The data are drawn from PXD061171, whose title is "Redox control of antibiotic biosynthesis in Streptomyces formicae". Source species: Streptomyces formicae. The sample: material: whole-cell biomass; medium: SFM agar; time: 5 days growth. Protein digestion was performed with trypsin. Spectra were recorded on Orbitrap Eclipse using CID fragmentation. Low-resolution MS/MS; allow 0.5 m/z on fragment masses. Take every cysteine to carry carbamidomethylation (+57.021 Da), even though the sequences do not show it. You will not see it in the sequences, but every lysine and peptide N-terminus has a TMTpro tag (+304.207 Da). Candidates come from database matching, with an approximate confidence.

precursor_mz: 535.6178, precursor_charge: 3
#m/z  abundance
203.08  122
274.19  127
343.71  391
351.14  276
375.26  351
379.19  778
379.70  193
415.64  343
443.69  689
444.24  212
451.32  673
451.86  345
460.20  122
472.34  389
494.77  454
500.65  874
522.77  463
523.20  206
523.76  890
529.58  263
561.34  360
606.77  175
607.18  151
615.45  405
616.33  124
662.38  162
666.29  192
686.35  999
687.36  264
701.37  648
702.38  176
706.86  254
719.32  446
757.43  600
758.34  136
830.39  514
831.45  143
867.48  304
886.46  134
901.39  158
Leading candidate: FYAAEGTWTVR (confidence 99%)
Modified residues: only the fixed ones
Formula: C69[13C]7H110N16[15N]2O20
Theoretical neutral mass: 1603.8319 Da
Share of listed intensity explained: 42%
Bonds covered: 7 of 10
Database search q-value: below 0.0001
Observed mass: 1603.832 Da
Order not fixed by the main ion series: F1-A3, V10-R11
Identified fragments:
- 274.19: y2
- 375.26: y3
- 561.34: y4
- 662.38: y5
- 719.32: y6
- 460.20: y8^2
- 686.35: b3
- 757.43: b4
- 886.46: b5
- 443.69: b5^2
- 472.34: b6^2
- 522.77: b7^2
- 666.29: b9^2
- 606.77: b8-18^2
- 706.86: b10-18^2
- 529.58: precursor-18^3
- 687.36: b3 isotope
- 758.34: b4 isotope